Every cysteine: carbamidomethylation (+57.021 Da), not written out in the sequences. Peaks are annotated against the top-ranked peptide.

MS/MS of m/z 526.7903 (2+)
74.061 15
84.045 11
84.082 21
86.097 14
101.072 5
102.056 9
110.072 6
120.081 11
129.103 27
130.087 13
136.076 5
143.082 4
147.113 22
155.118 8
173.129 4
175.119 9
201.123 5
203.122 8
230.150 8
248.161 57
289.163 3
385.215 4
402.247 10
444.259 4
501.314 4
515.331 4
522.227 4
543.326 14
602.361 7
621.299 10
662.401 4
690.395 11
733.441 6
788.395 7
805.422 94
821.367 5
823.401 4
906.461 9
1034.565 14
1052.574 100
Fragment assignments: {"imm T": 74.061, "imm K-NH3": 84.082, "imm F": 120.081, "y1-H2O": 129.103, "y1-NH3": 130.087, "y1": 147.113, "internal-VT-CO": 173.129, "internal-VT": 201.123, "y2-H2O": 230.150, "y2": 248.161, "b4": 444.259, "a5": 515.331, "b5": 543.326, "a6": 662.401, "b6": 690.395, "b7-NH3": 788.395, "b7": 805.422, "b8": 906.461, "precursor": 1052.574}
Candidate: RSVTVFDTK - 99%
Monoisotopic mass: 1051.5662 Da
Precursor mass error: -0.2 ppm
Matched intensity: 74%
Bond coverage: 5 of 8
Measured neutral mass: 1051.566 Da

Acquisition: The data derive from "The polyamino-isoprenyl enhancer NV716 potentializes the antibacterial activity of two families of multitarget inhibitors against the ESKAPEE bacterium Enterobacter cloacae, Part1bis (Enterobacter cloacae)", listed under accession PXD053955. Taxonomy: Enterobacter cloacae. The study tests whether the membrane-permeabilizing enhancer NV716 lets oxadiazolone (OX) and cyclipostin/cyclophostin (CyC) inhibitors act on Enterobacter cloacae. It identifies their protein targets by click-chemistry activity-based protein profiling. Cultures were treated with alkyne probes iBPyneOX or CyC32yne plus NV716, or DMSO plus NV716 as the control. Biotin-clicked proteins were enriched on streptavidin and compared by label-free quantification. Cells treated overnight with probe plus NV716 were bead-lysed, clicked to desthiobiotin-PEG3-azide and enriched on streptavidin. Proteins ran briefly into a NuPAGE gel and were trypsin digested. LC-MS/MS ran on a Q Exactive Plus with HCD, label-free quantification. Conditions of this sample: strain: ATCC 23355; material: cell lysate; extract: streptavidin enrichment of click-labelled proteins. Protein digestion was performed with trypsin. Tandem mass spectra were obtained on Q Exactive Plus. The peak lists were processed by MaxQuant, which moves fragments of known charge to their 1+ m/z.